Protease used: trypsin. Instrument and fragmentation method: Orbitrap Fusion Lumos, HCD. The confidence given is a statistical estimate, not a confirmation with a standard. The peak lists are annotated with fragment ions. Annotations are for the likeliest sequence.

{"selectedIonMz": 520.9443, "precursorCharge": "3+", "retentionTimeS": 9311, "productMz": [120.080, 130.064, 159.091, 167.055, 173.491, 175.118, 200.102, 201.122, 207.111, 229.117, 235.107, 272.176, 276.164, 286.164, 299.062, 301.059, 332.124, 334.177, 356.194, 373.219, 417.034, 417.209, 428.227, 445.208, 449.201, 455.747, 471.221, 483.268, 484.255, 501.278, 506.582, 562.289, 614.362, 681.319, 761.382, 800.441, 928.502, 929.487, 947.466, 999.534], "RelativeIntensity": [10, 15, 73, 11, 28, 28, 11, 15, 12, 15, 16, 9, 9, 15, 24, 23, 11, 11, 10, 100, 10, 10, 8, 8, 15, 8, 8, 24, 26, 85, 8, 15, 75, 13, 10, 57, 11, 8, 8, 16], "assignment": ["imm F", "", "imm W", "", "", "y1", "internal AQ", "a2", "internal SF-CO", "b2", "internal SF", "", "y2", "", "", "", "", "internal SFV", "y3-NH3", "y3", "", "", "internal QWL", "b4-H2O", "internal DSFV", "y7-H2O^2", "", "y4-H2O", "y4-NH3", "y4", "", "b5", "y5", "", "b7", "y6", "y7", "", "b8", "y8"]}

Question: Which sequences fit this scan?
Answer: LDSFVAQWLQPTR (confidence 0.99)

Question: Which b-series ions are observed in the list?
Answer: b2, b5, b7 and b8.

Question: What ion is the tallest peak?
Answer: That peak, m/z 373.219, is y3: the last 3 residues (PTR), charge 1+.

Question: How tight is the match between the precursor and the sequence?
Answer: With a calculated m/z of 520.9438, the error comes to +0.9 ppm.